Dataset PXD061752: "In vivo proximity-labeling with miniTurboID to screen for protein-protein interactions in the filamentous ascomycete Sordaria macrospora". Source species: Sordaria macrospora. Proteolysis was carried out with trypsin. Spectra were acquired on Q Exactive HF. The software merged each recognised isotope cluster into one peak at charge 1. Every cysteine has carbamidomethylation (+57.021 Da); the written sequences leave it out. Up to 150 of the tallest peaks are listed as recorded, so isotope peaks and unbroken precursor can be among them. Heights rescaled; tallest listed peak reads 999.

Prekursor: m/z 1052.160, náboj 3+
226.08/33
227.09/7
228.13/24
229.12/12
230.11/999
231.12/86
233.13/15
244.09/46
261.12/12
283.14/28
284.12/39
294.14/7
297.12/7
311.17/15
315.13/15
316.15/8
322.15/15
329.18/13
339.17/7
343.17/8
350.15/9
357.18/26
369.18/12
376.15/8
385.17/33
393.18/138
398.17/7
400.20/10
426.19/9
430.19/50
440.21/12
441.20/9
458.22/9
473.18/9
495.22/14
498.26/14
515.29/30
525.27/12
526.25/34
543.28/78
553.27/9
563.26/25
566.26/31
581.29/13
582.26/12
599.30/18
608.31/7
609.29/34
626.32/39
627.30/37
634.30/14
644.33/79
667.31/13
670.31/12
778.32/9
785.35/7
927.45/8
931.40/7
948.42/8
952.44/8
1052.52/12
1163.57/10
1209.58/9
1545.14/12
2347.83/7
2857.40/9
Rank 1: SVENITPADPANPDSIEQVANEAGGVWYPN (prob. 0.60) / another sequence or form (prob. 0.40)
Peak labels: y2 at 230.11; y3 at 393.18; b3 at 316.15; b4 at 430.19; b5 at 543.28; b6 at 644.33; b9 at 927.45; b12 at 1209.58; y3-NH3 at 376.15; b5-H2O at 525.27; b5-NH3 at 526.25; b6-H2O at 626.32; b6-NH3 at 627.30; a5 at 515.29; int(EN-H2O) at 226.08; int(NI) at 228.13; int(VE) at 229.12; int(YP-CO) at 233.13; int(EN) at 244.09; int(YP) at 261.12; int(PAN) at 283.14; int(PAD) at 284.12; int(ANE-H2O) at 297.12; int(NIT-H2O) at 311.17; int(ANE) at 315.13; int(NIT) at 329.18; int(ENI-H2O) at 339.17; int(ENI) at 357.18; int(TPAD) at 385.17; int(DPAN) at 398.17; int(GGVW) at 400.20; int(PANPD) at 495.22; int(PADPAN) at 566.26; int(EN-H2O) 13C at 227.09; y2 13C at 231.12